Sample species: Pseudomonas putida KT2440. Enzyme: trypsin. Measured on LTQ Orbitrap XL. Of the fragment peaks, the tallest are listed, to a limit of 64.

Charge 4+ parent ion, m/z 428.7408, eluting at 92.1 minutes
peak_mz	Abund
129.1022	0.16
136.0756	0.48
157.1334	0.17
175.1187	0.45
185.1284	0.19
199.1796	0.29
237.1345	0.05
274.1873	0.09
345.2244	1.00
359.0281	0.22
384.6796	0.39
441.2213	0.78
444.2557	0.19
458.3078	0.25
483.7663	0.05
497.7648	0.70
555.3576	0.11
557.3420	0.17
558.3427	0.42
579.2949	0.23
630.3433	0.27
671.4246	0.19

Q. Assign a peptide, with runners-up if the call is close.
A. {"VHHQEHLIYPLAVR": "high"}

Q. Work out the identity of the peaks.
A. 175.1187 is y1, 274.1873 is y2, 345.2244 is y3, 458.3078 is y4, 555.3576 is y5, 237.1345 is b2, 384.6796 is b6²⁺, 441.2213 is b7²⁺, 497.7648 is b8²⁺, 579.2949 is b9²⁺, 157.1334 is int LA-CO, 185.1284 is int LA, 136.0756 is imm. Y

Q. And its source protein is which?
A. Phosphoribosylglycinamide formyltransferase (purN, Q88MB0), residues 174 to 187.